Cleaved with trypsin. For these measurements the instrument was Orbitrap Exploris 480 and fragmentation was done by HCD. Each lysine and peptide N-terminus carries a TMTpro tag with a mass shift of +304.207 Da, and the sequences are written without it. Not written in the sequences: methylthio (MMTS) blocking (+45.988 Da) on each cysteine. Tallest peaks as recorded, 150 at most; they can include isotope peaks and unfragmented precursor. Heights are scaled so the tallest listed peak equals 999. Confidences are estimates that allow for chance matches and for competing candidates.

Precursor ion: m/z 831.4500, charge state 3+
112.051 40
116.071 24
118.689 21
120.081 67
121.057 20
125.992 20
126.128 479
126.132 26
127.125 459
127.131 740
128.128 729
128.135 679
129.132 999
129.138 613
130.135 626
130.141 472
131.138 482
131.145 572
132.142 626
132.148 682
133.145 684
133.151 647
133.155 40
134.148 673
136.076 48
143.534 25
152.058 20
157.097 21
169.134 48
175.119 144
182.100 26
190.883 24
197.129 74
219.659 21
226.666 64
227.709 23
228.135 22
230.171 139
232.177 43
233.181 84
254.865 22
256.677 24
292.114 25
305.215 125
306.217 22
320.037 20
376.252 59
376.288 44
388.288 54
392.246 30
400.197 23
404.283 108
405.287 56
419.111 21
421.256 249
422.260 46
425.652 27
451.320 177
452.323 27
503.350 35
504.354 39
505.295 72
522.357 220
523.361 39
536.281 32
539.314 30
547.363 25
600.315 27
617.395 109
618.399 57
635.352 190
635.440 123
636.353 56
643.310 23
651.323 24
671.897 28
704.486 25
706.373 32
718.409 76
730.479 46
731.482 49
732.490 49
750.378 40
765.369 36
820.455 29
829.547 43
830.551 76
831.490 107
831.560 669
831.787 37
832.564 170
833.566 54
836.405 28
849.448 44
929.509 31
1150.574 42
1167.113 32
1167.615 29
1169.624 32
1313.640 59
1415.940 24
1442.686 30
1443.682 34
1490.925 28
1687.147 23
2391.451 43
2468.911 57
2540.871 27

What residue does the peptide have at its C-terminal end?
Arginine (R).

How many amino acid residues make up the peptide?
Length: 16 residues.

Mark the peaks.
129.132 reporter ion | 127.131 reporter ion | 128.128 reporter ion | 133.145 reporter ion | 132.148 reporter ion | 128.135 reporter ion | 134.148 reporter ion | 133.151 reporter ion | 130.135 reporter ion | 132.142 reporter ion | 129.138 reporter ion | 131.145 reporter ion | 131.138 reporter ion | 126.128 reporter ion | 130.141 reporter ion | 127.125 reporter ion | 421.256 y3 | 635.352 y5 | 175.119 y1 | 305.215 intact tag | 505.295 b2 | 120.081 F immonium | 376.252 b1 | 1313.640 y11 | 636.353 y5 iso1 | 136.076 Y immonium | 422.260 y3 iso1 | 849.448 y7 | 1150.574 y10 | 133.155 reporter ion | 750.378 y6 | 1443.682 y12 iso1 | 536.281 y4 | 706.373 y15^3+ | 929.509 b11^2+ | 1442.686 y12 | 671.897 b6^2+ | 126.132 reporter ion | 306.217 intact tag iso1

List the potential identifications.
AELKEYATEVDVDFVR
Posterior probability: 0.99